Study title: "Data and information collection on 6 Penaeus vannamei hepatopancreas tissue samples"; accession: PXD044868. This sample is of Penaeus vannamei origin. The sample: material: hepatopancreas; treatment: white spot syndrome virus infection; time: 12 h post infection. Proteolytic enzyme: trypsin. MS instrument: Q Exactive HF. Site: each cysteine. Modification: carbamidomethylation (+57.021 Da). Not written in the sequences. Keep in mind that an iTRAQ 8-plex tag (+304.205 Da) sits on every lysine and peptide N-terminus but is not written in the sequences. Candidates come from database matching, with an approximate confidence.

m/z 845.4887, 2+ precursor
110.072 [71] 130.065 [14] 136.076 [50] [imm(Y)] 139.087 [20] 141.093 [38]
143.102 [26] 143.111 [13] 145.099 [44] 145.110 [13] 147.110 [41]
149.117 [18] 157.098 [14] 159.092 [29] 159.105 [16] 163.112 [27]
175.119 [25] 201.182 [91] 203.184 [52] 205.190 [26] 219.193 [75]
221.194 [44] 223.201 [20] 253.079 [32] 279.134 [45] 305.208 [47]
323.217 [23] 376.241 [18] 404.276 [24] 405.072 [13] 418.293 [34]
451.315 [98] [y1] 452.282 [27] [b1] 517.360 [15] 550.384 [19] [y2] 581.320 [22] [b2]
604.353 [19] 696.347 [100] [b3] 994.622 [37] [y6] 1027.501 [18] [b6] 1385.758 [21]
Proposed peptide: FEDPYALVK
Confidence in the match: 0.99
Cleavages seen: 6 of 8 | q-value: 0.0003 | Source protein: Glucosidase II subunit alpha (C7M84_001073, A0A3R7PRD0) | Order taken from the database: P4-A6